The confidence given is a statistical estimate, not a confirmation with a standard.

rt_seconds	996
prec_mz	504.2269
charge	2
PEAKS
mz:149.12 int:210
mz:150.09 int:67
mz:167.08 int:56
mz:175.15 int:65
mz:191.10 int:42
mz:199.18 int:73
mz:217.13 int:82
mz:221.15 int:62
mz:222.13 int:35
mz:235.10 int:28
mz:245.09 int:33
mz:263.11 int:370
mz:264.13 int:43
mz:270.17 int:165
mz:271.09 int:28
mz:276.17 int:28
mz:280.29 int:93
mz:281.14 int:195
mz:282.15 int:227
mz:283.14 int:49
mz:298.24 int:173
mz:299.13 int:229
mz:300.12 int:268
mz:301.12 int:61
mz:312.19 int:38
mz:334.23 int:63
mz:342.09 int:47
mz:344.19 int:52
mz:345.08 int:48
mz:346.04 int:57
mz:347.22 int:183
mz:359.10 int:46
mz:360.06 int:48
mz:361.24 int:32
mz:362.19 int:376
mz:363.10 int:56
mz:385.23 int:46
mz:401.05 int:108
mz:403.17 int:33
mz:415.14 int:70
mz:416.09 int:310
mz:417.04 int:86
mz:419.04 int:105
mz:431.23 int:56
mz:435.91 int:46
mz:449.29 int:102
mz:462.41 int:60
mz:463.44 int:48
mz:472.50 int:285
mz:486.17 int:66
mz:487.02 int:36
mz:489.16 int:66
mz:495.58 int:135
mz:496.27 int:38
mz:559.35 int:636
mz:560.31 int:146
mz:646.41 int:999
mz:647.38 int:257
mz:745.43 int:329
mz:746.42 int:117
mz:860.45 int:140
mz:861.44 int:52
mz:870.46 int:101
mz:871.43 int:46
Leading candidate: M(ox)DVSPDATR
Chance of being right: 99%
Calculated monoisotopic mass: 1006.4390 Da
Matched intensity: 53%
Backbone bonds with an ion: 8 of 8
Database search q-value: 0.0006
Neutral mass: 1006.439 Da
Order not shown by the fragments: none
Assignments:
646.41: y6
559.35: y5
362.19: b3
263.11: b2
745.43: y7
647.38: y6 M+1
347.22: y3
560.31: y5 M+1
860.45: y8
495.58: p-H2O^2
746.42: y7 M+1
449.29: b4
280.29: y5^2
175.15: y1
334.23: a3
462.41: y4
431.23: b4-H2O
363.10: b3 M+1
861.44: y8 M+1
344.19: b3-H2O
245.09: b2-H2O
276.17: y2
235.10: a2

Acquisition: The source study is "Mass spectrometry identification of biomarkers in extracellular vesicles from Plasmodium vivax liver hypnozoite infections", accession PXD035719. Recorded for this sample: material: plasma extracellular vesicles. The sample was digested using trypsin. Which instrument and fragmentation? Orbitrap Fusion Lumos and HCD. Fragment m/z values are accurate only to about 0.5.